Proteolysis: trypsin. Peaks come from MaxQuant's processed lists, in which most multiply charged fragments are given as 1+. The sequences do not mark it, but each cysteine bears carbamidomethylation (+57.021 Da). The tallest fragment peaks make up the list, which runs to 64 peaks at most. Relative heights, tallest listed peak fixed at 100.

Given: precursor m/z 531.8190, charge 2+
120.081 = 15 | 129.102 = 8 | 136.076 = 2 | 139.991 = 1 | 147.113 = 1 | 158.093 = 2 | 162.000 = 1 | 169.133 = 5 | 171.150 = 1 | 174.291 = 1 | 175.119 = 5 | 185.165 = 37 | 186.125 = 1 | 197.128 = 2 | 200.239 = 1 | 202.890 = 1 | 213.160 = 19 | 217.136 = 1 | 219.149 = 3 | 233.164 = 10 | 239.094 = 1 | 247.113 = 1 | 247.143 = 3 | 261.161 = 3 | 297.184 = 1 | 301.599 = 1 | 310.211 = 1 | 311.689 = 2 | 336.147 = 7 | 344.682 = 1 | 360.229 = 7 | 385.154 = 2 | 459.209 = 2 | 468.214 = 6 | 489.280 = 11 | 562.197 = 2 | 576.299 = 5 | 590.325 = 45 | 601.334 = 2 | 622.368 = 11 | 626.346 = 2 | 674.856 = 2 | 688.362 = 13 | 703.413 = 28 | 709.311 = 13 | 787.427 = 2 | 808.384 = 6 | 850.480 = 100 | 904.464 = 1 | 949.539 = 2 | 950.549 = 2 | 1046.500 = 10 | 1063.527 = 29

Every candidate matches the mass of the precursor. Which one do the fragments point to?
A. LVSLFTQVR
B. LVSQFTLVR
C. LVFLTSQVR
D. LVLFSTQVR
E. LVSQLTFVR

C, which is LVFLTSQVR. Compare the matched b and y ions: 4 for A, 4 for B, 8 for C, 5 for D and 4 for E.

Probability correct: 0.99
Explained peaks:
175.12	y1
489.28	y4
590.33	y5
703.41	y6
850.48	y7
949.54	y8
213.16	b2
360.23	b3
158.09	y1-NH3
185.17	a2
219.15	int(VF-CO)
233.16	int(FL-CO)
247.14	int(VF)
261.16	int(FL)
120.08	F immonium
950.55	y8 isotope